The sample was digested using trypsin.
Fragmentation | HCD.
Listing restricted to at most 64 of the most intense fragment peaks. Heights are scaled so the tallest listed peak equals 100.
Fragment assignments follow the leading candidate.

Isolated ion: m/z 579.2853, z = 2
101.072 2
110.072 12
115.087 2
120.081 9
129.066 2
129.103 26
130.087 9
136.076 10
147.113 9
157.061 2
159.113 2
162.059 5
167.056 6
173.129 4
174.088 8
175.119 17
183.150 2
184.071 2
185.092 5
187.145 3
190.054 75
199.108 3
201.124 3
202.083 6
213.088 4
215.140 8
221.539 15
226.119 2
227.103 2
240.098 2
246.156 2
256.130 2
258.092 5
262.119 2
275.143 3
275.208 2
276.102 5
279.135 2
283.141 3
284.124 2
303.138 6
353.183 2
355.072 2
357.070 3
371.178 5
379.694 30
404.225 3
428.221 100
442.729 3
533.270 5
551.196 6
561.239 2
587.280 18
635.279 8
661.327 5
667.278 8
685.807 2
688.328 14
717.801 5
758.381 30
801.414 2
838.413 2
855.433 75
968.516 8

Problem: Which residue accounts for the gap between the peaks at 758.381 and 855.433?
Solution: Spacing 97.052 -> proline (P), residue mass 97.053.

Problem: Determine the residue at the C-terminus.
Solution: Arginine, symbol R.

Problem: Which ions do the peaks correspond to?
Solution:
101.072  immonium Q
162.059  a_1
175.119  y_1
190.054  b_1
226.119  internal PQ
246.156  y_2
275.143  a_2
303.138  b_2
371.178  y_7-NH3^2+
379.694  y_7^2+
404.225  y_4
428.221  y_8^2+
533.270  y_5
661.327  y_6
758.381  y_7
838.413  y_8-NH3
855.433  y_8
968.516  y_9

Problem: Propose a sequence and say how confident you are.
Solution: [+42.0106]-M[+15.9949]IPPQEASAR
Assignment confidence: very high, 99%
Alternatives: none close

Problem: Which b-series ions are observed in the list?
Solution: b1 and b2.